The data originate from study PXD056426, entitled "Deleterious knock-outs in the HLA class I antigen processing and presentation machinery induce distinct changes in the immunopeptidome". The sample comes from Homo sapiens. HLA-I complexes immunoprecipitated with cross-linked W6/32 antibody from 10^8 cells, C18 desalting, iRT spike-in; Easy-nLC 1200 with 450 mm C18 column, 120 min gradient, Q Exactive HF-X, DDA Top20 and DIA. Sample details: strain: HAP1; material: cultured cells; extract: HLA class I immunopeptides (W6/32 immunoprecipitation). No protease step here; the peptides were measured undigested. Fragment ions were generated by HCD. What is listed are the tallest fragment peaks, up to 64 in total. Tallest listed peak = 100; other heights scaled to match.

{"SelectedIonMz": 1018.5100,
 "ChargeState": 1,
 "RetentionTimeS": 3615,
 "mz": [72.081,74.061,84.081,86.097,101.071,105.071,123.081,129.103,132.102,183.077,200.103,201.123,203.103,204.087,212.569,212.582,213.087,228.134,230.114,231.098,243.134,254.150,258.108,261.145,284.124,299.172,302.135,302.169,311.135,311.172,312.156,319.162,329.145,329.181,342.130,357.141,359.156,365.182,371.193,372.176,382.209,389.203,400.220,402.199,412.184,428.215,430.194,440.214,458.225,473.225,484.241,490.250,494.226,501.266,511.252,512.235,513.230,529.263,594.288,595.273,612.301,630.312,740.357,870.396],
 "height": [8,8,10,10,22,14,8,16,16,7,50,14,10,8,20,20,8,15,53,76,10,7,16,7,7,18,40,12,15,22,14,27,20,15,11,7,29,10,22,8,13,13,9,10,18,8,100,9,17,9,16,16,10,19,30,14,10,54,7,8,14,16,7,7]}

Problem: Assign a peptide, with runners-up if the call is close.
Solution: TEAQVTQEL
Estimated probability: 0.99

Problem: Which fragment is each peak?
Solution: b4 430.19, b2 231.10, b5 529.26, int TQ 230.11, int AQ 200.10, b3 302.14, b5-H2O 511.25, int TQE 359.16, immonium Q 101.07, int QVT-H2O 311.17, y3-H2O 371.19, int EAQ 329.15, a5 501.27, int AQV 299.17, b4-H2O 412.18, int VTQE 458.23, int QE 258.11, y1 132.10, y4 490.25, b6 630.31, int EAQ-H2O 311.14, int QV 228.13, int QVT 329.18, b5-NH3 512.24, b6-H2O 612.30, int VT 201.12, y3 389.20, a2 203.10, immonium L/I 86.10, a4 402.20, y2-H2O 243.13, y4-NH3 473.23, int AQVT 400.22, int EAQV 428.22, immonium V 72.08, a1 74.06, b7-H2O 740.36, y2 261.15

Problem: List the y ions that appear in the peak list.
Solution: y1, y2, y3 and y4.